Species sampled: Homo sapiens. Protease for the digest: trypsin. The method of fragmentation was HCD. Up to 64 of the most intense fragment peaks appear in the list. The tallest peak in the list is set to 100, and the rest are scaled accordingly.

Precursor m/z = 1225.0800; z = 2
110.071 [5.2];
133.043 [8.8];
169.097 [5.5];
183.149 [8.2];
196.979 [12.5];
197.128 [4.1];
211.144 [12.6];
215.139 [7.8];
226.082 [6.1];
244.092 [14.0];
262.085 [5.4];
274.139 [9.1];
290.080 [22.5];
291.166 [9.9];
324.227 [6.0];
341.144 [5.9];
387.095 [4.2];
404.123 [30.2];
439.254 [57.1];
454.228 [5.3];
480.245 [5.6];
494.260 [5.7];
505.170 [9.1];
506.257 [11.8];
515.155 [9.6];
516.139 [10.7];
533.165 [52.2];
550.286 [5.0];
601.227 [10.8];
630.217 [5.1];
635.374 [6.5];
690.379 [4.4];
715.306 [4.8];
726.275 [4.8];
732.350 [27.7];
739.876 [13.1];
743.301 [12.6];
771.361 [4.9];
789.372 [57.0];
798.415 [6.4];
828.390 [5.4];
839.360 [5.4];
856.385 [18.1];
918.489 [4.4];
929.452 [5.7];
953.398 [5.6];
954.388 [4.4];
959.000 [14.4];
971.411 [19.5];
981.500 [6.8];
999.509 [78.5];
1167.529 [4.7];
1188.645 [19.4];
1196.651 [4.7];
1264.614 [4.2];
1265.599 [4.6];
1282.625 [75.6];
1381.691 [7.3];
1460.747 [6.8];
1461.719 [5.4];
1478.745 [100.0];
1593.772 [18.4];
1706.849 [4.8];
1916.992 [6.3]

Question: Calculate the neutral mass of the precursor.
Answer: The neutral mass is 2448.145 Da, from (m/z − 1.00728) × 2.

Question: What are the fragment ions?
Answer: 133.04: a1, 183.15: int(PL-CO), 197.13: int(PV), 211.14: int(PL), 226.08: int(EN-H2O), 244.09: int(EN), 262.09: a2, 274.14: y3-NH3, 290.08: b2, 291.17: y3, 324.23: int(PLL), 341.14: int(NEP), 387.10: b3-NH3, 404.12: b3, 439.25: int(PLLD), 454.23: int(NEPL), 480.25: int(PVGPE), 494.26: int(PEPLG), 505.17: a4, 506.26: y5, 515.16: b4-H2O, 516.14: b4-NH3, 533.17: b4, 630.22: b5, 635.37: int(PLLDPV), 715.31: a6, 726.28: b6-NH3, 732.35: y7, 739.88: y15++, 743.30: b6, 771.36: y8-H2O, 789.37: y8, 828.39: a7, 839.36: b7-NH3, 856.39: b7, 953.40: b8-H2O, 954.39: b8-NH3, 959.00: y19++, 971.41: b8, 981.50: y10-H2O, 999.51: y10, 1167.53: b10, 1264.61: y13-H2O, 1265.60: y13-NH3, 1282.63: y13, 1381.69: y14, 1460.75: y15-H2O, 1461.72: y15-NH3, 1478.75: y15, 1593.77: y16, 1706.85: y17, 1916.99: y19

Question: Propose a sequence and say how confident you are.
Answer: C(+57.02)ENEPLLDPVGPEPLGPESQSGK
Conf.: 99%

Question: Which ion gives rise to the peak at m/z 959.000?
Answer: The ion y19++ gives the peak at m/z 959.000; it corresponds to the last 19 residues (PLLDPVGPEPLGPESQSGK), charge 2+.

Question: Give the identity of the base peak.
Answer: The signal at m/z 1478.745 is annotated y15: the last 15 residues (PVGPEPLGPESQSGK), charge 1+.

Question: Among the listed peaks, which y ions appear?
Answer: y3, y5, y7, y8, y10, y13, y14, y15, y16, y17 and y19.